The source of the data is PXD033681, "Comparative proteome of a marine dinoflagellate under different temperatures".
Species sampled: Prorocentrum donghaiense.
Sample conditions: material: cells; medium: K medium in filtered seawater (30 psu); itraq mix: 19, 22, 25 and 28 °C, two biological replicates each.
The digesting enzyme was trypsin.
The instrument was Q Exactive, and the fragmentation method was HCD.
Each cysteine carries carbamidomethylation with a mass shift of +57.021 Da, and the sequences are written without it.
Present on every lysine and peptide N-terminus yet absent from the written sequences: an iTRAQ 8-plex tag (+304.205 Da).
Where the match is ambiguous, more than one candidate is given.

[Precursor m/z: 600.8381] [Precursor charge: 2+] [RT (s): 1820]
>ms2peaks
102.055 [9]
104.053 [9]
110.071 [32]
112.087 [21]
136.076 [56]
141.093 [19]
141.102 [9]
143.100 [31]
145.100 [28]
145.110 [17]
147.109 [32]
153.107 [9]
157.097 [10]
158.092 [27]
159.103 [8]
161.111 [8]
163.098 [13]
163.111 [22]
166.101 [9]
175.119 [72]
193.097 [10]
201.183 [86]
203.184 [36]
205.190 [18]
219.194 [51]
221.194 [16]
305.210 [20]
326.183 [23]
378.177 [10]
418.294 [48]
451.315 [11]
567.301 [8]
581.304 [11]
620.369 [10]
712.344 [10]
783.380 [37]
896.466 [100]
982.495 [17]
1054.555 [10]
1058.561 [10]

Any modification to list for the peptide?
Nope.

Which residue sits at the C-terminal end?
R = arginine.

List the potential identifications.
LAMSVGYR [98%]

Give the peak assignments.
104.053 imm M, 112.087 imm R-NH3, 136.076 imm Y, 158.092 y1-NH3, 175.119 y1, 305.210 tag ion, 378.177 y3-NH3, 418.294 b1, 581.304 y5, 620.369 b3, 712.344 y6, 783.380 y7

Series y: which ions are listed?
y1, y5, y6 and y7.

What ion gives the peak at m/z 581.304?
That peak, m/z 581.304, is y5: the last 5 residues (SVGYR), charge 1+.